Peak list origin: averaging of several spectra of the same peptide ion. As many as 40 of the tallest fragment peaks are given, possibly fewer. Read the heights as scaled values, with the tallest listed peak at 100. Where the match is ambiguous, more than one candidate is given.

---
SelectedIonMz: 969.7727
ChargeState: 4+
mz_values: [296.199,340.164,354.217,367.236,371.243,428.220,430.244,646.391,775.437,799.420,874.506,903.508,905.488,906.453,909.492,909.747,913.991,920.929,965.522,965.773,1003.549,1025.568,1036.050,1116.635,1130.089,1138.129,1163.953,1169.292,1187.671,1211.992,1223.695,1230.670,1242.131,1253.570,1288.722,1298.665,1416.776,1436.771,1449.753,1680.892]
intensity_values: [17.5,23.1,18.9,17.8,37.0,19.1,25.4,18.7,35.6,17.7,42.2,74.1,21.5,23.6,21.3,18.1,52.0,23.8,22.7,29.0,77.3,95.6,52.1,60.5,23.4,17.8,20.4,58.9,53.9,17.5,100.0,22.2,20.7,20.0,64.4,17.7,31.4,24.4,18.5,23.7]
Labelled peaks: [(646.39, "y5"), (775.44, "y6"), (874.51, "y7"), (1003.55, "y8"), (1116.64, "y9"), (1187.67, "y10"), (1288.72, "y11"), (430.24, "y11^3+"), (1416.78, "y12"), (913.99, "y16^2+"), (1036.05, "y18^2+"), (1130.09, "y20^2+"), (1242.13, "y22^2+"), (1298.67, "y23^2+"), (1169.29, "y32^3+"), (1211.99, "y33^3+"), (371.24, "b3"), (903.51, "b17^2+"), (1025.57, "b19^2+"), (1138.13, "b21^2+"), (1230.67, "b23^2+"), (354.22, "b3-NH3"), (965.52, "prec-NH3^4+"), (296.20, "int. PVV"), (340.16, "int. PQN"), (367.24, "int. PVVA"), (965.77, "prec-NH3^4+ iso1")]
Call: NKKPVVALESTIISHGMPFPQNAQTAIEVEETIRK
Probability correct: 0.99
Calculated mass: 3875.0615 Da
Backbone bonds with an ion: 16 of 34
From protein: Pseudouridine-5'-phosphate glycosidase (psuG, P33025)

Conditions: The origin of the sample is Escherichia coli. Peptides were fragmented with HCD.